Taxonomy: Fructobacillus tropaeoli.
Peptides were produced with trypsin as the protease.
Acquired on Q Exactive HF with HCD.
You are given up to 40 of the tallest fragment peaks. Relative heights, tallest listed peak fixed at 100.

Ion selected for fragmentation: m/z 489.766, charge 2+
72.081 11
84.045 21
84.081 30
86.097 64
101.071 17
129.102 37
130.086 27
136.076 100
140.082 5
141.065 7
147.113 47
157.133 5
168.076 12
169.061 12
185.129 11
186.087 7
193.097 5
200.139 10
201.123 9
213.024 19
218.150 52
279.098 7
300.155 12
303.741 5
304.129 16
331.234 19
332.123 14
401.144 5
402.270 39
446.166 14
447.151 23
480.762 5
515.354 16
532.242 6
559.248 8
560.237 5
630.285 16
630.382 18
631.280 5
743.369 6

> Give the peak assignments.
84.05	imm Q-NH3
84.08	imm K-NH3
86.10	imm L/I
101.07	a_1
129.10	y_1-H2O
130.09	y_1-NH3
136.08	imm Y
147.11	y_1
157.13	int. IA-CO
168.08	b_2-H2O
169.06	b_2-NH3
185.13	int. IA
186.09	b_2
200.14	y_2-H2O
201.12	y_2-NH3
218.15	y_2
279.10	int. YD
300.16	int. DIA
331.23	y_3
332.12	b_3-NH3
402.27	y_4
446.17	b_4-H2O
447.15	b_4-NH3
480.76	precursor-H2O++
515.35	y_5
559.25	b_5-H2O
560.24	b_5-NH3
630.29	b_6-H2O
630.38	y_6
743.37	b_7-H2O

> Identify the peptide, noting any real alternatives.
{"QGYDIALAK": "99%"}